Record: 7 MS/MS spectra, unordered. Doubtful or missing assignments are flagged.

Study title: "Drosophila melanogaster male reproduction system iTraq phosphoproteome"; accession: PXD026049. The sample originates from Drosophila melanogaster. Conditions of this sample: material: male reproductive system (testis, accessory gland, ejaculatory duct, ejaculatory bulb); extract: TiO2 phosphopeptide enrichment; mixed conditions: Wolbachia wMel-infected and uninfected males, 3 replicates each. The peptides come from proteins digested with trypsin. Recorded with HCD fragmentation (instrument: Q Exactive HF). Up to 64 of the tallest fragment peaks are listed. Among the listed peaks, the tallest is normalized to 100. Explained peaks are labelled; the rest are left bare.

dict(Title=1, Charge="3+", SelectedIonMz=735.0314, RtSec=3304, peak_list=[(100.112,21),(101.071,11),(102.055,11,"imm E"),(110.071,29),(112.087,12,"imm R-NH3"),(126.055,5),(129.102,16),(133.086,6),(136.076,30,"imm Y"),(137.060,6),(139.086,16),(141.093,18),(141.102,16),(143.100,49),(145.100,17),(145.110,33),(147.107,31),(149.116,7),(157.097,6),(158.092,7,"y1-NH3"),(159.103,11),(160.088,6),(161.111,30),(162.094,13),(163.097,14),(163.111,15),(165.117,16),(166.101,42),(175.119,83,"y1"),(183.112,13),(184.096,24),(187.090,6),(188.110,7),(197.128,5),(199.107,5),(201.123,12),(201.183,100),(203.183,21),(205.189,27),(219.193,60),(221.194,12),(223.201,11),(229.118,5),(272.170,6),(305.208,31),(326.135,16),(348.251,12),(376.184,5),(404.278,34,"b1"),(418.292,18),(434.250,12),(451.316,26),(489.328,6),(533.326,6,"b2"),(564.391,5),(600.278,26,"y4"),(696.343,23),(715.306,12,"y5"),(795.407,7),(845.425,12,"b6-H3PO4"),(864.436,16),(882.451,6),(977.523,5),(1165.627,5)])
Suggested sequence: (itraq8)-VES(ph)GADLK(itraq8)DYFDR, 80%

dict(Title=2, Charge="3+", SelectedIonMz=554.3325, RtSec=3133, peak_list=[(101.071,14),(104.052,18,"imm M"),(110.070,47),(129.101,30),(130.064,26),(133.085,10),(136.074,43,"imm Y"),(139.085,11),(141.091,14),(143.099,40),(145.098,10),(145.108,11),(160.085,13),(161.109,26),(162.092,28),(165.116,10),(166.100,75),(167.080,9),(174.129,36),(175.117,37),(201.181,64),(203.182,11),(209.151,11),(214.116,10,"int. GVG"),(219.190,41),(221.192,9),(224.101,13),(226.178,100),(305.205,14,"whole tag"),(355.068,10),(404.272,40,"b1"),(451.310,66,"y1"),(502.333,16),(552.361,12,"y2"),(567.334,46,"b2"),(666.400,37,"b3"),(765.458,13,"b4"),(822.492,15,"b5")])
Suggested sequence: (itraq8)-VYVVGVGMTK(itraq8), 75%

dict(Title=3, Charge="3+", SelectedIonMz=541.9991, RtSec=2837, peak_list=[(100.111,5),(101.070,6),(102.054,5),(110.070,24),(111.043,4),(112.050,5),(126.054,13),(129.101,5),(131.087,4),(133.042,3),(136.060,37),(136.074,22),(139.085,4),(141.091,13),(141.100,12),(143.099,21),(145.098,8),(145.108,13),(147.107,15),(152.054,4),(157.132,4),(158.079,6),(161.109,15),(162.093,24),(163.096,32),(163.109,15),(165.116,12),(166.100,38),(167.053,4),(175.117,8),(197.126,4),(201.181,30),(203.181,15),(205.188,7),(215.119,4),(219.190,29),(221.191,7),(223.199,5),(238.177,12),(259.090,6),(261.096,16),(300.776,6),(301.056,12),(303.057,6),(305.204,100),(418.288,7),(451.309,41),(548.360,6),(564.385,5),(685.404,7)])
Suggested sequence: not identified

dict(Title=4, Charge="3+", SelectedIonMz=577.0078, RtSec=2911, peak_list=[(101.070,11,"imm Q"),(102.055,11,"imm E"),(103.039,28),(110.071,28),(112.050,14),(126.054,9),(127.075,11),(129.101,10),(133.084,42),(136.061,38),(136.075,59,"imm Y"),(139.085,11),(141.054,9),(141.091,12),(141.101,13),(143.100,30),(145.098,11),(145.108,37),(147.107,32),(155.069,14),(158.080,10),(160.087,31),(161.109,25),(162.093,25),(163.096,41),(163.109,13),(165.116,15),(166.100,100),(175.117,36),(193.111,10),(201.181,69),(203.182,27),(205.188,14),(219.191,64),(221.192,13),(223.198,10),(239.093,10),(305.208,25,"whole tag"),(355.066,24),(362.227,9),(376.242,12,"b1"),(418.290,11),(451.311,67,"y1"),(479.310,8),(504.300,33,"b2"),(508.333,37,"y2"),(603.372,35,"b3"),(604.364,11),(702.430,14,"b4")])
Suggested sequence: (itraq8)-AQVVYENLGK(itraq8), 65%

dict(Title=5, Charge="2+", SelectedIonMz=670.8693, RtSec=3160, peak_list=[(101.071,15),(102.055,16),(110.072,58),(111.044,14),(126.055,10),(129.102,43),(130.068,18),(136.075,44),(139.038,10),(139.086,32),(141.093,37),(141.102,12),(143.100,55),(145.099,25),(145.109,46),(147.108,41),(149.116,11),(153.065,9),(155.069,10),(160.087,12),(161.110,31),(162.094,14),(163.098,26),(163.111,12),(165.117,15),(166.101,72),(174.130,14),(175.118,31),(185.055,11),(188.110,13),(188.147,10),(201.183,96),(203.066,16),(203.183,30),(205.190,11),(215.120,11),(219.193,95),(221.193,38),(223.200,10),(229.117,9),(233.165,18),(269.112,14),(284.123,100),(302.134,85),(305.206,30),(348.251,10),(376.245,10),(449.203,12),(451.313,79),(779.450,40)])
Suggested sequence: no confident match

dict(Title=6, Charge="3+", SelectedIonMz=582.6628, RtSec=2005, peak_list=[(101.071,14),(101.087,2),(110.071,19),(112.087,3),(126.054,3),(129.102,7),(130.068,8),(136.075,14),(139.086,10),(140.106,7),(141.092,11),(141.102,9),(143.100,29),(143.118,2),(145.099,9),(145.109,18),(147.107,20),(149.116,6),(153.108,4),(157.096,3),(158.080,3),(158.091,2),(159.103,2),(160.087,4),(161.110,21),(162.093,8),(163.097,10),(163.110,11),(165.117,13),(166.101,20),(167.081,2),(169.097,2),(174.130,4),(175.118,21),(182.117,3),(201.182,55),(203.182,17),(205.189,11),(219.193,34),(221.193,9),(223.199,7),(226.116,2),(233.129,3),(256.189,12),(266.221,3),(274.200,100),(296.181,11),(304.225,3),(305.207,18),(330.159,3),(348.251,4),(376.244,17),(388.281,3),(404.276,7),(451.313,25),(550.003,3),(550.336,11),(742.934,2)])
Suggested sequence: unknown

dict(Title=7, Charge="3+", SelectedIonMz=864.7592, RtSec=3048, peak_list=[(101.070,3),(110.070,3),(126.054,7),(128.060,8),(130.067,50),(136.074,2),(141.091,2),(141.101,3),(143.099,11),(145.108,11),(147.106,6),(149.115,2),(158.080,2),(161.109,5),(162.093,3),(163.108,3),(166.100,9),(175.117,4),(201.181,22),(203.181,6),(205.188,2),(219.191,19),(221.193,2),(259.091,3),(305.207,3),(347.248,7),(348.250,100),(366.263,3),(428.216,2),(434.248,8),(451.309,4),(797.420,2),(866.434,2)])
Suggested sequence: no confident match